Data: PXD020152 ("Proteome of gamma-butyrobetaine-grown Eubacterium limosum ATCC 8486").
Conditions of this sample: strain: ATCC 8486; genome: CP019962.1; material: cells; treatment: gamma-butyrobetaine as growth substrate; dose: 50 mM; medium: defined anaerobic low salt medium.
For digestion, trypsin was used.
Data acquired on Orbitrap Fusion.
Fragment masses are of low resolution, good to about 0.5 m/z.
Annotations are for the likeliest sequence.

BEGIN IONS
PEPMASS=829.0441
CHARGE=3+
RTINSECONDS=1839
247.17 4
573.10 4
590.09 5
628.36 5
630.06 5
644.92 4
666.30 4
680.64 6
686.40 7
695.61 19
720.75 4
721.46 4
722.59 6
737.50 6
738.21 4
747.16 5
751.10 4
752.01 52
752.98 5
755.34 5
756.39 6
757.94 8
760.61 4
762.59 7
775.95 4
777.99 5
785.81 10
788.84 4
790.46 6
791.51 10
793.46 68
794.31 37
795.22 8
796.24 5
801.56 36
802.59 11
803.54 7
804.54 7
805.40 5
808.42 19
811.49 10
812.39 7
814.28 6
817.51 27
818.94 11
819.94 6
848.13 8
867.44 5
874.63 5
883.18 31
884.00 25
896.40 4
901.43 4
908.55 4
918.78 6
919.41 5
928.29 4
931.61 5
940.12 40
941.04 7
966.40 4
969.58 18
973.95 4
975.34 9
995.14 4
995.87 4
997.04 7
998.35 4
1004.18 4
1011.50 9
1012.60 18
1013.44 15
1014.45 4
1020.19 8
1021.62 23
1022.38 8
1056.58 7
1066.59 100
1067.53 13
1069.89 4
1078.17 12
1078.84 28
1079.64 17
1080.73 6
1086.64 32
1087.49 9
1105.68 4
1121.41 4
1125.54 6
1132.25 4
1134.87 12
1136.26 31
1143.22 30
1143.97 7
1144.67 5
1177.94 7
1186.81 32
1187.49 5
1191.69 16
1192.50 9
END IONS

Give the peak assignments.
m/z 695.61: y12++
m/z 752.01: y13++
m/z 801.56: y14++
m/z 883.18: y15++
m/z 940.12: y16++
m/z 1021.62: y17++
m/z 1078.84: y18++
m/z 1143.22: y19++
m/z 1186.81: y20++
m/z 791.51: y20+++
m/z 721.46: b6+
m/z 793.46: b13++
m/z 811.49: y7-H2O+
m/z 1011.50: y9-H2O+
m/z 1012.60: y17-H2O++ or y9-NH3+

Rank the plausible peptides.
#1 LSENYNYVIMDNEAGMEHISR (prob. 99%)

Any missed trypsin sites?
It has none.